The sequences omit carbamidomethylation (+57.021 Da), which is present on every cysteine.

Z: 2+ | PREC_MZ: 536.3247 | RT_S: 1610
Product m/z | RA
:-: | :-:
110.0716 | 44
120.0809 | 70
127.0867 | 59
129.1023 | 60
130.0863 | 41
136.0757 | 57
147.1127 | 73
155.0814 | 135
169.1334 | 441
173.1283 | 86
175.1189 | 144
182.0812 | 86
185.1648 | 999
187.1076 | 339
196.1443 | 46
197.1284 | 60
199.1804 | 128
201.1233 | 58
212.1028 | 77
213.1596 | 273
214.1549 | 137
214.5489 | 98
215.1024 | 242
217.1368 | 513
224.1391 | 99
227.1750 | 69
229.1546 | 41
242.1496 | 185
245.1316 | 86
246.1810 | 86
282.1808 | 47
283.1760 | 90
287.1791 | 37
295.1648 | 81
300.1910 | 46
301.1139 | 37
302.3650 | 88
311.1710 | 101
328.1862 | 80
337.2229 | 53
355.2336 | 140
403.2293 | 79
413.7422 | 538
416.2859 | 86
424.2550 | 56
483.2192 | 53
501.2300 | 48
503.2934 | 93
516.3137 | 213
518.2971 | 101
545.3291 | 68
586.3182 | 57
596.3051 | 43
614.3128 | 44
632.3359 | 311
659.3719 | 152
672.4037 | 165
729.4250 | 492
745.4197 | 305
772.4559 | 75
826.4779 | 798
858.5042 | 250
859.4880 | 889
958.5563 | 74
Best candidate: LVSLNEGIVK - 99%
Modifications: none
Share of listed intensity explained: 29%
Cleavages seen: 8 of 9
Protein match: Cobalt/zinc/cadmium efflux RND transporter, outer membrane protein (lpg1006, Q5ZWS9)
Protein positions: 150-159
Protein's organism: Legionella pneumophila
Observed mass: 1070.635 Da
Stretches of unproven order: G7-I8
Annotated peaks:
y1-H2O	129.1023
y1-NH3	130.0863
y1	147.1127
a2	185.1648
b2	213.1596
y2-NH3	229.1546
y2	246.1810
b3-H2O	282.1808
b3	300.1910
int(NEG)	301.1139
y4	416.2859
y5	545.3291
y6	659.3719
y7	772.4559
y8	859.4880
y9	958.5563

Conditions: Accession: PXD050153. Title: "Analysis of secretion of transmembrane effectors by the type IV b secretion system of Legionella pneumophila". The biological source of the sample is Legionella pneumophila. The study asks how transmembrane-domain effectors of Legionella pneumophila are secreted by the type IVb (Dot/Icm) secretion system. Bacterial crude membranes were separated on a sucrose density gradient into 12 fractions, and fractions were analysed by in-gel digestion and LC-MS/MS to profile effector localisation. Some inner membrane samples were urea-extracted before analysis. Proteins were cut into peptides with trypsin. MS2 spectra: HCD, acquired on Q Exactive.